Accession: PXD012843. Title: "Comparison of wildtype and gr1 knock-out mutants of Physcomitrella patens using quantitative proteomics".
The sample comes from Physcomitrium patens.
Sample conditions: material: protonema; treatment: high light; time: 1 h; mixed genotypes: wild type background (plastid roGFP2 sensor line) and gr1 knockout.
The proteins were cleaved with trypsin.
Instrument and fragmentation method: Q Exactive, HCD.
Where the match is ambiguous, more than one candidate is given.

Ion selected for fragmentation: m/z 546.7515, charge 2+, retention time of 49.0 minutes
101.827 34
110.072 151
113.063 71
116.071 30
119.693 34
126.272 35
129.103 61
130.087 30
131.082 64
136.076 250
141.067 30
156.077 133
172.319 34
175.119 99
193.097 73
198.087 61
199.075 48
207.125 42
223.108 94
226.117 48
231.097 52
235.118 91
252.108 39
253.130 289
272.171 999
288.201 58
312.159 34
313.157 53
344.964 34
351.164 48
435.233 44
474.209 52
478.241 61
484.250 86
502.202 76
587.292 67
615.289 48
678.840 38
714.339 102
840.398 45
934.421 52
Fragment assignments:
m/z 175.119: y1
m/z 272.171: y2
m/z 484.250: y4
m/z 714.339: y6
m/z 934.421: y8
m/z 141.067: b2-H2O
m/z 198.087: b3-H2O
m/z 131.082: a2
m/z 231.097: int TE
m/z 136.076: imm. Y
ID: ASGYTEPDPR (high, 99%)
Modified residues: none
Molecular formula: C46H69N13O18
Calculated monoisotopic mass: 1091.4884 Da
Matched intensity: 47%
Bond coverage: 5 of 9
Neutral mass: 1091.488 Da
Order not fixed by the main ion series: A1-S2, G3-Y4, T5-E6, P7-D8